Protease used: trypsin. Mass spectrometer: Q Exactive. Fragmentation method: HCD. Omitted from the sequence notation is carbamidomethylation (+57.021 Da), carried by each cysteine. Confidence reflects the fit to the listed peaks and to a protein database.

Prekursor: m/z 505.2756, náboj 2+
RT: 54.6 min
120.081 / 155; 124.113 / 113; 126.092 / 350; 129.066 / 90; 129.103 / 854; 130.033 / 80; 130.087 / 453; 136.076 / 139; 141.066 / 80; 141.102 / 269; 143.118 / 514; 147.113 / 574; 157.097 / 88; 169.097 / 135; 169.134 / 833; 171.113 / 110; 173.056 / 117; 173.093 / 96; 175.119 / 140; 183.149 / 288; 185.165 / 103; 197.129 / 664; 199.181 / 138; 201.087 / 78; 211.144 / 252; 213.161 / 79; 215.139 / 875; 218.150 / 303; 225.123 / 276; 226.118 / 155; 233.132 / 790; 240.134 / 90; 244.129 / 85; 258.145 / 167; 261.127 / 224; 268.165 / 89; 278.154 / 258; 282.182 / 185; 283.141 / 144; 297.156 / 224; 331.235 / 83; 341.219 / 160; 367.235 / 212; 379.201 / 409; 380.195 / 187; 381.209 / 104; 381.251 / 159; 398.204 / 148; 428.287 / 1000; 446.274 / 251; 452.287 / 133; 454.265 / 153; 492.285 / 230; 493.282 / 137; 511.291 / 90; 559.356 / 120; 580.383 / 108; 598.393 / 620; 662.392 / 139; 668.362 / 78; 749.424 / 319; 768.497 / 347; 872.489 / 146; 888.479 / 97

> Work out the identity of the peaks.
y1-H2O at 129.103, y1-NH3 at 130.087, y1 at 147.113, b2-CH4SO at 197.129, a2 at 233.132, int(LSG-H2O) at 240.134, int(LSG) at 258.145, b2 at 261.127, y2 at 278.154, y3 at 379.201, b5-CH4SO at 454.265, y4 at 492.285, y6 at 662.392, y7 at 749.424

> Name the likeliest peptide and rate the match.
{"M[Oxidation]LSGIITMK": "very high"}

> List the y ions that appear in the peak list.
y1, y2, y3, y4, y6 and y7.

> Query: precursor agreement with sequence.
The calculated m/z comes out at 505.2747, for an error of +1.9 ppm.